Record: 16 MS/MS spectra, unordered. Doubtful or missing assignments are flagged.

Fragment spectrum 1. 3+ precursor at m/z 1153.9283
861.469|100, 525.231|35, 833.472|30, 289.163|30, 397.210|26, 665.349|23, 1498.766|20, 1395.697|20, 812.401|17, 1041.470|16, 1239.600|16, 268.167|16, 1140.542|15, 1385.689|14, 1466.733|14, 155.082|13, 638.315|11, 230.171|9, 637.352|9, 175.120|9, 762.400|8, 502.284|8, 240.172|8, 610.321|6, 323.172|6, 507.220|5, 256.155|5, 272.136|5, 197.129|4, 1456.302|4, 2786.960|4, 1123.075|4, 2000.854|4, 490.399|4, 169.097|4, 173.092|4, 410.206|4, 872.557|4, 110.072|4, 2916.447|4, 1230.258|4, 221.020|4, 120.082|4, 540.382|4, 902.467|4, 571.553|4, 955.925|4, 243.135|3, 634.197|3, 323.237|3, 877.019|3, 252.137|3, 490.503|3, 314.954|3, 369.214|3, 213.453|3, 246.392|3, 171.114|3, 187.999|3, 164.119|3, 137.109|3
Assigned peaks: y1 175.120, y2 289.163, y7 812.401, y10 1041.470, y11 1140.542, y12 1239.600, y14 1395.697, y15 1466.733, b3 502.284, b4 665.349, b5 762.400, b6 861.469, b12 1385.689, b13 1498.766, y2-NH3 272.136, a4 637.352, a6 833.472, internal PG 155.082, internal GL 171.114, internal PV 197.129, internal LE 243.135, internal PPG 252.137, internal LPG 268.167, internal PPGA 323.172, internal PGLE 397.210, internal PPGAS 410.206, internal PPGASD 525.231, imm(H) 110.072, cleaved tag 230.171
Possible sequences:
* (tmt)-TGNYPVPPGASDLPGLEVAGVVVGGDLSHADNR 90%
Calculated mass: 3458.7633 Da

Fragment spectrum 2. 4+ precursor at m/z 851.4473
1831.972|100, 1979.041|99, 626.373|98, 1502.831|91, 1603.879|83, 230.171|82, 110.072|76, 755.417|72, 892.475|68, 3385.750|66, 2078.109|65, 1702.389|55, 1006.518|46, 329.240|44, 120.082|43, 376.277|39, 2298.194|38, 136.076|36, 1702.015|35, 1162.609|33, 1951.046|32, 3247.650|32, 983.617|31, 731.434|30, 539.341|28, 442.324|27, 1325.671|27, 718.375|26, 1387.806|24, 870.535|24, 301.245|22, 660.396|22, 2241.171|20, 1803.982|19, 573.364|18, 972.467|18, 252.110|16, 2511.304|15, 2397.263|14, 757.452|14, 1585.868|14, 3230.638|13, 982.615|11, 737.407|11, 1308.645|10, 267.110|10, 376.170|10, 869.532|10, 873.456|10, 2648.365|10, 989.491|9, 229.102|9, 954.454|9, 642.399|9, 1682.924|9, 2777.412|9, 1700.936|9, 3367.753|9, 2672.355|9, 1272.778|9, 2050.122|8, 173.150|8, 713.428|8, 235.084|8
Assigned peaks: y1 376.277, y2 539.341, y3 626.373, y4 755.417, y5 892.475, y6 1006.518, y8 1162.609, y9 1325.671, y19 2672.355, b1 329.240, b2 442.324, b3 573.364, b4 660.396, b5 731.434, b8 1272.778, b9 1387.806, b10 1502.831, b11 1603.879, b12 1700.936, b13 1831.972, b14 1979.041, b15 2078.109, b16 2241.171, b17 2298.194, b18 2397.263, b19 2511.304, b20 2648.365, b21 2777.412, y4-H2O 737.407, y6-NH3 989.491, y9-NH3 1308.645, b5-H2O 713.428, b11-H2O 1585.868, b12-H2O 1682.924, a1 301.245, a13 1803.982, a14 1951.046, a15 2050.122, internal PM 229.102, internal NH 252.110, internal HE 267.110, internal PMF 376.170, internal PSK(tmt)DDT 873.456, imm(H) 110.072, imm(F) 120.082, imm(Y) 136.076, cleaved tag 230.171
Possible sequences:
* (tmt)-VIMSAPSK(tmt)DDTPMFVYGVNHESYK(tmt) 99%
Calculated mass: 3401.7608 Da

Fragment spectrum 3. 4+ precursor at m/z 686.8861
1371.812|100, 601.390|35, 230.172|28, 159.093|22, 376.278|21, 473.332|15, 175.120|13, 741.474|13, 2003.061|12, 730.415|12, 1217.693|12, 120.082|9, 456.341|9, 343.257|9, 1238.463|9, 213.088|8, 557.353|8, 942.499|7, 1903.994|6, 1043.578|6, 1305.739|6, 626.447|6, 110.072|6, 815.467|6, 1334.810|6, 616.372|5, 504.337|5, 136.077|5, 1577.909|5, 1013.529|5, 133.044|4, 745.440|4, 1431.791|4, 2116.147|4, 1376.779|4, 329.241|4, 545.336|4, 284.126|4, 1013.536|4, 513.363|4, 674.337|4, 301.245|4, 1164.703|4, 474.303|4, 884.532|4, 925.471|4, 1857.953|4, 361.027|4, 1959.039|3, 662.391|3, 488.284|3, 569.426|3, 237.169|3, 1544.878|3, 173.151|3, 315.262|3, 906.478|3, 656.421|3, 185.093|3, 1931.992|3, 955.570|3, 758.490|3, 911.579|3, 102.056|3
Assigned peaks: y1 376.278, y2 473.332, y2++ 237.169, y5 745.440, b1 343.257, b2 456.341, b3 513.363, b4 626.447, b5 741.474, b7 911.579, y3-NH3 557.353, a1 315.262, imm(E) 102.056, imm(C(cam)) 133.044, cleaved tag 230.172
Possible sequences:
* (tmt)-IIGIDLGTTNSC(cam)VAILEGNTPK(tmt) 90%
Calculated mass: 2743.5196 Da

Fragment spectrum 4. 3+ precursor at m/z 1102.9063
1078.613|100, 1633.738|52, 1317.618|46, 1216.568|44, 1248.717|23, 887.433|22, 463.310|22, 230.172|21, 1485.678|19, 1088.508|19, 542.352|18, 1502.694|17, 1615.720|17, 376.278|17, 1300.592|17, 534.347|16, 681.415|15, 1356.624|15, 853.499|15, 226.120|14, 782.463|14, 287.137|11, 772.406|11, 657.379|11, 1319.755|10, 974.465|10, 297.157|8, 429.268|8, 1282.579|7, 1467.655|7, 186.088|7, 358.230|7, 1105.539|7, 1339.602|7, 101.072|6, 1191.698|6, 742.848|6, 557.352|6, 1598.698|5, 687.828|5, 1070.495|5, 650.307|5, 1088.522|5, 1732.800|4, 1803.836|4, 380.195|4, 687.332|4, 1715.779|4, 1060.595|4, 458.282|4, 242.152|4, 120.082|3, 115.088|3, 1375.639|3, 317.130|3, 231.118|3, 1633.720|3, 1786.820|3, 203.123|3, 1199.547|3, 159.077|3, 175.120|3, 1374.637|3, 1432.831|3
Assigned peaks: y1 376.278, y2 463.310, y3 534.347, y4 681.415, y5 782.463, y6 853.499, y8 1078.613, y9 1191.698, y10 1248.717, y11 1319.755, y12 1432.831, b1 358.230, b2 429.268, b3 542.352, b4 657.379, b5 772.406, b6 887.433, b7 974.465, b8 1088.508, b9 1216.568, b10 1317.618, b11 1374.637, b12 1502.694, b13 1633.738, b14 1732.800, b15 1803.836, y8-H2O 1060.595, b8-H2O 1070.495, b9-NH3 1199.547, b10-NH3 1300.592, b11-H2O 1356.624, b12-NH3 1485.678, b13-H2O 1615.720, b14-NH3 1715.779, b15-NH3 1786.820, internal TG 159.077, internal GQ 186.088, internal MV-CO 203.123, internal PQ 226.120, internal MV 231.118, internal VAA 242.152, internal QTG 287.137, internal PQA 297.157, internal GQM 317.130, imm(Q) 101.072, imm(F) 120.082, cleaved tag 230.172, b11 M+1 1375.639
Possible sequences:
* (tmt)-QAIDDDSNQTGQMVAALAGLPQATFASK(tmt) 99%
Calculated mass: 3305.6968 Da

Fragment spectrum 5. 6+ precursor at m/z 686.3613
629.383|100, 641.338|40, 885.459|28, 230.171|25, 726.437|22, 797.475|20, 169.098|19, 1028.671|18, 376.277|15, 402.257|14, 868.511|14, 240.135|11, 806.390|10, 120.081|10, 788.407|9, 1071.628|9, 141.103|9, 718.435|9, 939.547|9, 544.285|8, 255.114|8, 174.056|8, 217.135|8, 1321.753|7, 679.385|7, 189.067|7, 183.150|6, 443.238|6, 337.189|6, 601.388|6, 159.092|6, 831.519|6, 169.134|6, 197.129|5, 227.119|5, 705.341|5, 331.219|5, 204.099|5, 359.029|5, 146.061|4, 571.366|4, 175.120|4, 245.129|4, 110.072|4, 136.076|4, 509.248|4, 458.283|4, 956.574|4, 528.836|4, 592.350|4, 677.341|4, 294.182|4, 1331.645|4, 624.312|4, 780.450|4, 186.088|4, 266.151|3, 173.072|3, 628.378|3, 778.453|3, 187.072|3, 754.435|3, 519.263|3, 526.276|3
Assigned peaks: y1 376.277, y3 592.350, y4 679.385, y5 778.453, y8 1071.628, b3 519.263, b4 705.341, b5 806.390, b11 1331.645, y11-NH3 1321.753, y14-H2O++ 780.450, imm(W) 159.092, cleaved tag 230.171
Possible sequences:
* (tmt)-DSSWTPATANALC(cam)DGALAPAAPAPAPAPVAPPVVSSEK(tmt) 60%
* none of these 40%

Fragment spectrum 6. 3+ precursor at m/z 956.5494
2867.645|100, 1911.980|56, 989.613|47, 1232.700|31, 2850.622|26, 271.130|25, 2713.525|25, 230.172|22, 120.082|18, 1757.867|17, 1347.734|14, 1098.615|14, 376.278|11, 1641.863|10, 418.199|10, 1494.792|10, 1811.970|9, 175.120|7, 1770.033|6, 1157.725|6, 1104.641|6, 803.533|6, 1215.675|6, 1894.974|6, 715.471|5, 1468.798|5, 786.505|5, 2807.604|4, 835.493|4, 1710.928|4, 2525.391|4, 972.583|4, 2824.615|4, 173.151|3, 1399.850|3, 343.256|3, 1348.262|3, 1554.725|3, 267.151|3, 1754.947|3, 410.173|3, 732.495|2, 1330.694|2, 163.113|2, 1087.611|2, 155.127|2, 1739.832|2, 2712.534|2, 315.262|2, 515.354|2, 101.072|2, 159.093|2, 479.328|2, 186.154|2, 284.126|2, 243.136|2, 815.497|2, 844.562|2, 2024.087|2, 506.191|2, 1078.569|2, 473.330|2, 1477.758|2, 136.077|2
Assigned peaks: y1 175.120, y5 844.562, y6++ 479.328, y8 1157.725, y10 1399.850, y13 1770.033, y21 2525.391, b1 343.256, b6 815.497, b9 1098.615, b12 1468.798, b14 1710.928, b17 2024.087, y2-NH3 515.354, a1 315.262, precursor 2867.645, imm(Q) 101.072, cleaved tag 230.172
Possible sequences:
* (tmt)-IGATSRPADIQELEAEIAQLK(tmt)R 90%
Calculated mass: 2866.6282 Da

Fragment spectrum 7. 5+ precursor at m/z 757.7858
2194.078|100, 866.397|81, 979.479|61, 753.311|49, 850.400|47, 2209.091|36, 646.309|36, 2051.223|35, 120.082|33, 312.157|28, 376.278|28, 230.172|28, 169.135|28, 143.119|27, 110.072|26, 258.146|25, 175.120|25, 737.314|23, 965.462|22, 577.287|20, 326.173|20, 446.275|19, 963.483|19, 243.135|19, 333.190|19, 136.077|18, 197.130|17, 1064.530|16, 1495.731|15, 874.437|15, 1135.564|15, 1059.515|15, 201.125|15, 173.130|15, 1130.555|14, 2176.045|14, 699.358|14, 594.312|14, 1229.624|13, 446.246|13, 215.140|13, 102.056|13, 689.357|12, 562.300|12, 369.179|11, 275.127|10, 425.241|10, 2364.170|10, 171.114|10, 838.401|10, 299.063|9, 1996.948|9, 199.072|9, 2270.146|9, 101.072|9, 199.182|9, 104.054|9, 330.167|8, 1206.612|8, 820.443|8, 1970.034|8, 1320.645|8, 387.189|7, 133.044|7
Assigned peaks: y1 175.120, y3 333.190, y4 446.275, y6 689.357, y8 874.437, y10 1059.515, y11 1130.555, y12 1229.624, y14 1495.731, y20 2194.078, y22 2364.170, b2 446.246, b4 753.311, b5 866.397, b6 979.479, y20-H2O 2176.045, a5 838.401, internal SLG 258.146, internal LES-H2O 312.157, internal PVE 326.173, internal LES 330.167, internal ESLG 387.189, internal PVEV 425.241, internal PVEVH 562.300, internal PVEVHH 699.358, imm(Q) 101.072, imm(E) 102.056, imm(M) 104.054, imm(H) 110.072, imm(C(cam)) 133.044, cleaved tag 230.172
Possible sequences:
* (tmt)-SEM(ox)C(cam)LILESLGIPVEVHHHEVAGQGQNEIGTR 90%
Calculated mass: 3783.8875 Da

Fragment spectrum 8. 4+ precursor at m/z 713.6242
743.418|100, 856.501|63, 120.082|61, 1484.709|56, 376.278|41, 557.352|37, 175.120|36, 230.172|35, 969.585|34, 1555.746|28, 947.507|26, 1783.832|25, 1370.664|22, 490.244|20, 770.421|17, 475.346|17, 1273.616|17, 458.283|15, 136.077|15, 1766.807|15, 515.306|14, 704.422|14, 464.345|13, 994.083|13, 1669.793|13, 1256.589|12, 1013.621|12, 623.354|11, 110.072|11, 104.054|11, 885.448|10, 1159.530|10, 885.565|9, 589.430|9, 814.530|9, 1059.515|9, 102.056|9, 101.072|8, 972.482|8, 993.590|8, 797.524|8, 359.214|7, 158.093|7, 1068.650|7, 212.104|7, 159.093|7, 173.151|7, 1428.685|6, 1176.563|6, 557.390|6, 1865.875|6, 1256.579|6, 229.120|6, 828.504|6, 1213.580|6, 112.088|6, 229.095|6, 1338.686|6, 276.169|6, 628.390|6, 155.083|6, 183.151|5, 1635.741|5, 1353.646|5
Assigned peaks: y1 175.120, y3 490.244, y9 1176.563, y10 1273.616, y11 1370.664, y13 1484.709, y14 1555.746, y15 1669.793, y16 1783.832, b3 515.306, b4 628.390, b5 743.418, b6 856.501, b7 969.585, b8 1068.650, y1-NH3 158.093, y9-NH3 1159.530, y10-NH3 1256.579, y11-NH3 1353.646, y16-NH3 1766.807, y17-NH3 1865.875, a6 828.504, internal GP 155.083, internal GGP 212.104, internal NN 229.095, internal DL 229.120, imm(E) 102.056, imm(R-NH3) 112.088, imm(F) 120.082, imm(W) 159.093, cleaved tag 230.172
Possible sequences:
* (tmt)-LGDLDILVNNAGGPPPGNFRDWER 98%
Calculated mass: 2850.4616 Da

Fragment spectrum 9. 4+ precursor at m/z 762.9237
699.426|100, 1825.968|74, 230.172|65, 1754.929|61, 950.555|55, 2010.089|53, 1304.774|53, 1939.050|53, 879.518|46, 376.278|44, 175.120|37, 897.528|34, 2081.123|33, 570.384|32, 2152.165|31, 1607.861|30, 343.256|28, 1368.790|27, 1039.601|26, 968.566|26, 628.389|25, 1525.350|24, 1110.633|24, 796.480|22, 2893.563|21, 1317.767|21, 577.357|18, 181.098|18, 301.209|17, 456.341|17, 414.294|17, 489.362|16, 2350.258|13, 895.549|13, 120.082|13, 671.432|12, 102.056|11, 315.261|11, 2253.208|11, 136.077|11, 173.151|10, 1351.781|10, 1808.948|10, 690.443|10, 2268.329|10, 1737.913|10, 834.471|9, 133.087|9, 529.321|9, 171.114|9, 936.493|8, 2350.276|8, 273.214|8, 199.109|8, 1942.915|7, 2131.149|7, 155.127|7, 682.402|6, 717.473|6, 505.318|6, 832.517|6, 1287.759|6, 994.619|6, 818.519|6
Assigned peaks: y1 175.120, y7 1304.774, y10 1607.861, y11 1754.929, y12 1825.968, y13 1939.050, y14 2010.089, y15 2081.123, y16 2152.165, y17 2253.208, y18 2350.258, b1 343.256, b2 456.341, b3 570.384, b4 699.426, b5 796.480, b6 897.528, b7 968.566, b8 1039.601, b9 1110.633, y11-NH3 1737.913, y12-NH3 1808.948, b4-NH3 682.402, b6-H2O 879.518, b7-H2O 950.555, a1 315.261, a4 671.432, internal PT-CO 171.114, internal PT-H2O 181.098, internal PT 199.109, imm(E) 102.056, imm(F) 120.082, cleaved tag 230.172
Possible sequences:
* (tmt)-IINEPTAAALAFGMDK(tmt)NEK(tmt)GDR 99%
Calculated mass: 3047.6682 Da

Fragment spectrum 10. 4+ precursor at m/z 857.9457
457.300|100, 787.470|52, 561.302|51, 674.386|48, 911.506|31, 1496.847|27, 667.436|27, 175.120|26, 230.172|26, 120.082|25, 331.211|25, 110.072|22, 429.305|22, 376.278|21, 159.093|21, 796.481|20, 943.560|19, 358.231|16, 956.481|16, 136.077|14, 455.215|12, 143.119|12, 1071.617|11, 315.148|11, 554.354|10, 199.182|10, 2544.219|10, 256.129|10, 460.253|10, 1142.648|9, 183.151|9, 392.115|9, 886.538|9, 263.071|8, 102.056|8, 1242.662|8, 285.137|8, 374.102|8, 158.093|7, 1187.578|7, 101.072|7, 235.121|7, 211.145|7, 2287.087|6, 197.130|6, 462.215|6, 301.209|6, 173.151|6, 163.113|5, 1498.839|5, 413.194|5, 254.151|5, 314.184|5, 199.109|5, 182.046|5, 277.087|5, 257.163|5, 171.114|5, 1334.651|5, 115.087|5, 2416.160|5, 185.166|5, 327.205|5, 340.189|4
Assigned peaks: y1 175.120, y3 331.211, y4 460.253, y5 561.302, y6 674.386, y7 787.470, y8 886.538, y9 943.560, y11 1071.617, y12 1142.648, y16 1496.847, b1 301.209, b2 358.231, b3 457.300, b4 554.354, b5 667.436, b6 796.481, b7 911.506, b9 1187.578, b10 1334.651, b18 2287.087, y1-NH3 158.093, y2-NH3 257.163, y3-NH3 314.184, a3 429.305, internal VA-CO 143.119, internal VA 171.114, internal PL-CO 183.151, internal VP 197.130, internal PT 199.109, internal PL 211.145, internal HP 235.121, internal GVP 254.151, internal PTG 256.129, internal DM(ox) 263.071, internal M(ox)E 277.087, internal FH 285.137, internal WQ 315.148, internal PLE 340.189, internal EDM(ox)-H2O 374.102, internal EDM(ox) 392.115, internal QFH 413.194, internal PLED 455.215, internal FWQ 462.215, imm(Q) 101.072, imm(E) 102.056, imm(H) 110.072, imm(F) 120.082, imm(W) 159.093, cleaved tag 230.172
Possible sequences:
* (tmt)-AGVPLEDM(ox)EFWQFHPTGVAGAGVLITEGVR 99%
Calculated mass: 3427.7438 Da

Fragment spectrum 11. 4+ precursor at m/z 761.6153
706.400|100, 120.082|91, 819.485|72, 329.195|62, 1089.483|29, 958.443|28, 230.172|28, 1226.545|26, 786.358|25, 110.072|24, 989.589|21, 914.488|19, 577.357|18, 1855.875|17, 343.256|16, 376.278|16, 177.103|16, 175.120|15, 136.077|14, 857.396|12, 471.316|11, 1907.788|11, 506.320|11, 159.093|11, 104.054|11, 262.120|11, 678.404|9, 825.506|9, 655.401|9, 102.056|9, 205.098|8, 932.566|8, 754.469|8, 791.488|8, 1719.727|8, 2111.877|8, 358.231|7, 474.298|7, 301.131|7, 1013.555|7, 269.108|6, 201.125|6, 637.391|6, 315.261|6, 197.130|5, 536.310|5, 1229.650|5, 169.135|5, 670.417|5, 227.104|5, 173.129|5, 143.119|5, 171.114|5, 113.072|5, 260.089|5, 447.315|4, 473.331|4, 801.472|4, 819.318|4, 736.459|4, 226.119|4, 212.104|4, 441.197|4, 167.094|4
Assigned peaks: y1 175.120, y3 329.195, y7 786.358, y8 857.396, y9 958.443, y10 1089.483, y11 1226.545, y16 1719.727, y18 1907.788, y20 2111.877, b1 343.256, b2 506.320, b3 577.357, b4 706.400, b5 819.485, b6 932.566, b7 989.589, b5-H2O 801.472, a1 315.261, a4 678.404, a5 791.488, internal IG-CO 143.119, internal IG 171.114, internal GF-CO 177.103, internal GF 205.098, internal PN 212.104, internal SGD 260.089, internal GFG 262.120, internal HM 269.108, internal YH 301.131, imm(E) 102.056, imm(M) 104.054, imm(H) 110.072, imm(F) 120.082, imm(Y) 136.077, cleaved tag 230.172
Possible sequences:
* (tmt)-IYAELIGFGMSGDAYHMTAPNMDGPR 99%
Calculated mass: 3042.4241 Da

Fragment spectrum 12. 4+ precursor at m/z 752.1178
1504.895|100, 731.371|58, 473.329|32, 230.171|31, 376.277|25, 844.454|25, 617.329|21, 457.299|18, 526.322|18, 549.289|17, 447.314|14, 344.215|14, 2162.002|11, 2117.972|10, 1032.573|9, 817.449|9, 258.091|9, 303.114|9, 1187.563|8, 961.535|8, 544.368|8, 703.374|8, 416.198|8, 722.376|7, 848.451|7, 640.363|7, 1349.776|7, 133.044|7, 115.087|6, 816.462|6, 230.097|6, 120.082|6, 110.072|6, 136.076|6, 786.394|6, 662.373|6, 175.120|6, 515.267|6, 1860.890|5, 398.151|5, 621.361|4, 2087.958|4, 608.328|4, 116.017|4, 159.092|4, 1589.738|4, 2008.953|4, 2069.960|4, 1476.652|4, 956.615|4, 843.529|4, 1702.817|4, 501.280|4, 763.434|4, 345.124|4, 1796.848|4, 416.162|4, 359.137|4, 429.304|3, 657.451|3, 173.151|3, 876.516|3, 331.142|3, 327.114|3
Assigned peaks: y1 175.120, y4 501.280, y7 786.394, y20 2117.972, b1 344.215, b6 817.449, imm(C(cam)) 133.044, cleaved tag 230.171
Possible sequences:
* (tmt)-NMITGAAQMDGAILVC(cam)SAADGPMPQTR 60%
* none of these 40%

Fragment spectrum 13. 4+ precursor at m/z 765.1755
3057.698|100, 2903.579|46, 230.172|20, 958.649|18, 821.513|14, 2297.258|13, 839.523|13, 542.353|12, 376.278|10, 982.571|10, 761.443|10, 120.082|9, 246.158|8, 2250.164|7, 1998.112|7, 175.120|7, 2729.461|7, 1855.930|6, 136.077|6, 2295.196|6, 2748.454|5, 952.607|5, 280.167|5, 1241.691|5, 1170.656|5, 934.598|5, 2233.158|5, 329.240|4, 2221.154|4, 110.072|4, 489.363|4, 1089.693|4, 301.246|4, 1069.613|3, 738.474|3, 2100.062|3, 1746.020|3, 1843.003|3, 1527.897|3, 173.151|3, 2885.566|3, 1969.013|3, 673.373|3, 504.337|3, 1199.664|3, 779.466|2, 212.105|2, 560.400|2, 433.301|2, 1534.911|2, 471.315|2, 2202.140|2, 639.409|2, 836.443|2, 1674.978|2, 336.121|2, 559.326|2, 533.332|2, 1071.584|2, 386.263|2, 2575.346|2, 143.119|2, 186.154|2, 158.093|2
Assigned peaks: y1 376.278, y4 958.649, y5 1089.693, y10 1534.911, y13 1998.112, y16 2297.258, y20 2729.461, b1 329.240, b2 386.263, b3 533.332, b5 761.443, b15 1855.930, b16 1969.013, b17 2100.062, y4-NH3++ 471.315, b9-NH3 1199.664, a1 301.246, precursor 3057.698, imm(F) 120.082, cleaved tag 230.172
Possible sequences:
* (tmt)-VGFIDIADRFC(cam)TGSSIMPQK(tmt)K(tmt) 99%
Calculated mass: 3056.6760 Da

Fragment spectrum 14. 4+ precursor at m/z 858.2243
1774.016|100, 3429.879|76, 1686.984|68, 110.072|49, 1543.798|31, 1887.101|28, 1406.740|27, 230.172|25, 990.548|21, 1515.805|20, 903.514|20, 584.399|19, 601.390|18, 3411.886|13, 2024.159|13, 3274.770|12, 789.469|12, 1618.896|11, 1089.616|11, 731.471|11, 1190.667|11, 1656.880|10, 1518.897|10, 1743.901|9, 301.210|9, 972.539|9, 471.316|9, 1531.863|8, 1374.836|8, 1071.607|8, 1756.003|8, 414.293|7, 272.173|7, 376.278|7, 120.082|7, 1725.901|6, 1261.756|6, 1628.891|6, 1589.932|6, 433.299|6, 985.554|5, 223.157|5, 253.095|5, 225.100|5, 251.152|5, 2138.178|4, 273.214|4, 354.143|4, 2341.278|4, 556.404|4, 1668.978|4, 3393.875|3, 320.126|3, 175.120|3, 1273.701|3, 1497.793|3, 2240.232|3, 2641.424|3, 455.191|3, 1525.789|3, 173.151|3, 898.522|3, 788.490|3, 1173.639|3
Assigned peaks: y1 376.278, y2 433.299, y4 601.390, y6 789.469, y8 1261.756, y9 1374.836, y11 1518.897, y12 1589.932, y13 1686.984, y14 1774.016, y15 1887.101, y16 2024.159, y18 2240.232, y19 2341.278, b1 301.210, b2 414.293, b3 471.316, b4 584.399, b5 731.471, b6 788.490, b7 903.514, b8 990.548, b9 1089.616, b10 1190.667, b12 1406.740, b13 1543.798, b14 1656.880, b22 2641.424, y13-H2O 1668.978, y14-H2O 1756.003, b8-H2O 972.539, b9-H2O 1071.607, b11-H2O 1273.701, b13-H2O 1525.789, b15-H2O 1725.901, a1 273.214, a4 556.404, a13 1515.805, a14 1628.891, precursor 3429.879, internal HI-CO 223.157, internal DH-CO 225.100, internal HI 251.152, internal DH 253.095, internal FGD 320.126, internal TDH 354.143, internal TTDH 455.191, imm(H) 110.072, imm(F) 120.082, cleaved tag 230.172
Possible sequences:
* (tmt)-ALGIFGDSVTTDHISPAGSIK(tmt)DTSPAGK(tmt) 99%
Calculated mass: 3428.8760 Da

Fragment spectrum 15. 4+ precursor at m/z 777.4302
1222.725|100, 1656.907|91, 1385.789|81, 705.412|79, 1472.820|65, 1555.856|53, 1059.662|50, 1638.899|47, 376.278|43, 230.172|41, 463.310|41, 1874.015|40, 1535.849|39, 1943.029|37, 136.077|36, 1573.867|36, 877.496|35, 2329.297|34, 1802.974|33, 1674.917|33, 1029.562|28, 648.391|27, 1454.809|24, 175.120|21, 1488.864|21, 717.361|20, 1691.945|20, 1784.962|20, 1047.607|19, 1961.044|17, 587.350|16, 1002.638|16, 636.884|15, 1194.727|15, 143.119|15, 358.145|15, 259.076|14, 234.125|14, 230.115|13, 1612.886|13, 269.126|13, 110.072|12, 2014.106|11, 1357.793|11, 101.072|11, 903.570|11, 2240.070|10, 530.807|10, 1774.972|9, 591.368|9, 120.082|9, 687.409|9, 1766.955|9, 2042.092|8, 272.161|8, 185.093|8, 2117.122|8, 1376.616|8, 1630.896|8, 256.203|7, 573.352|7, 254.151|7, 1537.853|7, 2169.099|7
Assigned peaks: y1 376.278, y2 463.310, y3 591.368, y4 648.391, y5 705.412, y7 877.496, y9 1047.607, b5 903.570, b6 1002.638, b7 1059.662, b8 1222.725, b9 1385.789, b10 1472.820, b11 1573.867, b12 1674.917, b13 1802.974, b14 1874.015, b15 1961.044, b17 2117.122, y3-H2O 573.352, b10-H2O 1454.809, b11-H2O 1555.856, b12-H2O 1656.907, b13-H2O 1784.962, b15-H2O 1943.029, b16-H2O 2042.092, a8 1194.727, a9 1357.793, a13 1774.972, internal TQ 230.115, internal ATV-H2O 254.151, internal ATV 272.161, imm(Q) 101.072, imm(Y) 136.077, cleaved tag 230.172
Possible sequences:
* (tmt)-SK(tmt)GATVGYYSTTQASVGLTAGGQSK(tmt) 99%
Calculated mass: 3105.6915 Da

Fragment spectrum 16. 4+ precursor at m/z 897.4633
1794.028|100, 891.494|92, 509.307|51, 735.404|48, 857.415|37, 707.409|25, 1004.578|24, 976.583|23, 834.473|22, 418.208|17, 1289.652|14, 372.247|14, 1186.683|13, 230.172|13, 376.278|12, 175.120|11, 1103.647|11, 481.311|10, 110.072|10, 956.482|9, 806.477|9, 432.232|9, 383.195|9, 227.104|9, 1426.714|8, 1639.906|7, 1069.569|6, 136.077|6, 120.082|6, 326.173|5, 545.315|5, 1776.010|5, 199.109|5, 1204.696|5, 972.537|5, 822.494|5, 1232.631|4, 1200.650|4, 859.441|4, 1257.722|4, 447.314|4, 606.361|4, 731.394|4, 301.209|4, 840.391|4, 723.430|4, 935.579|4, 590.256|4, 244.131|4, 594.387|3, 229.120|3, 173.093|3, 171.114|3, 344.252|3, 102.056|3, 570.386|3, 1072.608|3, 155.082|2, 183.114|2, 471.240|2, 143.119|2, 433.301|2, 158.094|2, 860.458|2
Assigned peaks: y1 175.120, y4 418.208, y6 590.256, y9 857.415, y10 956.482, y11 1069.569, y12 1232.631, y13 1289.652, y14 1426.714, b1 301.209, b2 372.247, b3 509.307, b4 606.361, b5 735.404, b6 834.473, b7 891.494, b8 1004.578, b9 1103.647, b10 1204.696, y1-NH3 158.094, y9-NH3 840.391, b10-H2O 1186.683, b11-H2O 1257.722, a2 344.252, a3 481.311, a5 707.409, a6 806.477, a8 976.583, internal GI-CO 143.119, internal PG 155.082, internal GI 171.114, internal TA 173.093, internal PE-CO 199.109, internal PE 227.104, internal EV 229.120, internal TAA 244.131, internal PEV 326.173, internal PEVG 383.195, internal HGYI 471.240, imm(E) 102.056, imm(H) 110.072, imm(Y) 136.077, cleaved tag 230.172
Possible sequences:
* (tmt)-AAHPEVGIVTAAIDETLNEHGYIVPGLGDAGDR 99%
Calculated mass: 3585.8266 Da

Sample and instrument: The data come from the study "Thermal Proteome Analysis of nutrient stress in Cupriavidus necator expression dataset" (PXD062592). Material from Cupriavidus necator H16 was analysed. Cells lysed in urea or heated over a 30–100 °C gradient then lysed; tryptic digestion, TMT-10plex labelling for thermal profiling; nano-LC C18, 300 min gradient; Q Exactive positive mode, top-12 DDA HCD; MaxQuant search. Digest: trypsin. Spectra from Q Exactive. Peaks come from MaxQuant's processed lists, in which most multiply charged fragments are given as 1+.